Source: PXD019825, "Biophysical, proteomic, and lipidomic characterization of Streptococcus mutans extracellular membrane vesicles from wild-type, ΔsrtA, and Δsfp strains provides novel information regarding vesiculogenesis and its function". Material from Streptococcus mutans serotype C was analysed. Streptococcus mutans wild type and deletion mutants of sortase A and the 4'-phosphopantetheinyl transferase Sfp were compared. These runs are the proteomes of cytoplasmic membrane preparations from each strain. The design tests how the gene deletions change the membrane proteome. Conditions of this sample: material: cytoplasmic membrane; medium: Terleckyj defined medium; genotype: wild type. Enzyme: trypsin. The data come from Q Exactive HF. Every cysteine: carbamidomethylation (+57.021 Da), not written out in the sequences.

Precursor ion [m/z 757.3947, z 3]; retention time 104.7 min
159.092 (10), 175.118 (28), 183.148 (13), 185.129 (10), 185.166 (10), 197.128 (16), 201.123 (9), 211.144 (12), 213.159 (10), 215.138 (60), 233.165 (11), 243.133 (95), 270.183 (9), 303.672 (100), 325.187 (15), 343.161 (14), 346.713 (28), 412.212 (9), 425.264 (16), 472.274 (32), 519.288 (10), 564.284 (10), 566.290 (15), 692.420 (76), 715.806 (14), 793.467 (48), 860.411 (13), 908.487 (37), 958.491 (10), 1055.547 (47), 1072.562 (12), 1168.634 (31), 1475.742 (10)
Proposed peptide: IEIPLNDGSYIFDTPGIIHR
ID confidence: 0.90
Molecular formula: C104H160N26O31; Error: -5.3 ppm; Matched intensity: 64%; Backbone bonds with an ion: 9 of 19; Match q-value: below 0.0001; Protein's organism: Streptococcus mutans; Order not fixed by the main ion series: I1-E2, I3-D7, G8-Y10, P15-I17, I18-H19
Identified fragments: 175.118 -> y1+; 425.264 -> y3+; 692.420 -> y6+; 346.713 -> y6++; 793.467 -> y7+; 908.487 -> y8+; 1055.547 -> y9+; 1168.634 -> y10+; 1475.742 -> y13+; 243.133 -> b2+; 519.288 -> y9-H2O++; 215.138 -> a2+; 183.148 -> int. IP-CO; 211.144 -> int. IP; 325.187 -> int. PLN; 343.161 -> int. LND